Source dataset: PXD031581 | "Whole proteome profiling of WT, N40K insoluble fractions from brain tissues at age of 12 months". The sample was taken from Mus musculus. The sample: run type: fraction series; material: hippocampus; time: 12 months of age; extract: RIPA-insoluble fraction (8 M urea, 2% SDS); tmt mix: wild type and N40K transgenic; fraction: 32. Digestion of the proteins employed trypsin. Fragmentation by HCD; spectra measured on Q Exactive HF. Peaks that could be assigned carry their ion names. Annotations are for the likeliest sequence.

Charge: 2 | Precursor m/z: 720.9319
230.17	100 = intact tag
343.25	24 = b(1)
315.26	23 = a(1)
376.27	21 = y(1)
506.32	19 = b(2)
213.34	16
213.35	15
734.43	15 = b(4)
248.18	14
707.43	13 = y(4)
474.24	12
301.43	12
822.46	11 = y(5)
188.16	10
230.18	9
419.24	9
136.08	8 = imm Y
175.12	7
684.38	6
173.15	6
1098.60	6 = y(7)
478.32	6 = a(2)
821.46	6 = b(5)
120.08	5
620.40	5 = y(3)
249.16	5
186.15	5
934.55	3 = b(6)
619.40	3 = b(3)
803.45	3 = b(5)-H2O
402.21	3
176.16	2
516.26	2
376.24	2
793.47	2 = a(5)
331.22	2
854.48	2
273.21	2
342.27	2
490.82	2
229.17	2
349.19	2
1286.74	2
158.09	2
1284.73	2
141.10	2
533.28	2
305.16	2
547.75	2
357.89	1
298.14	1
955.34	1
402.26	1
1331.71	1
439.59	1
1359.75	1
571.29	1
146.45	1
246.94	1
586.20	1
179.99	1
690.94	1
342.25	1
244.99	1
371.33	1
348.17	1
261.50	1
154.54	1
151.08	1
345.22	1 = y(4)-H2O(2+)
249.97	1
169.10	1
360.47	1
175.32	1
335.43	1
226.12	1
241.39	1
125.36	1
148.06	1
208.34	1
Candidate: (+229.16)-IYIDSLMK(+229.16), probability 0.99
Modifications: a TMT 6/10/11-plex tag on the N-terminus and a TMT 6/10/11-plex tag on K8 | Formula: C61[13C]8H115N11[15N]2O17S | Mass error: +2.0 ppm | Bonds covered: 7 of 7 | From protein: E3 ubiquitin-protein ligase CBL-B (Cblb, Q3TTA7) | Residues: 109-116 | Taxon: Mus musculus | Neutral mass: 1439.849 Da | Residues the ladder does not order: none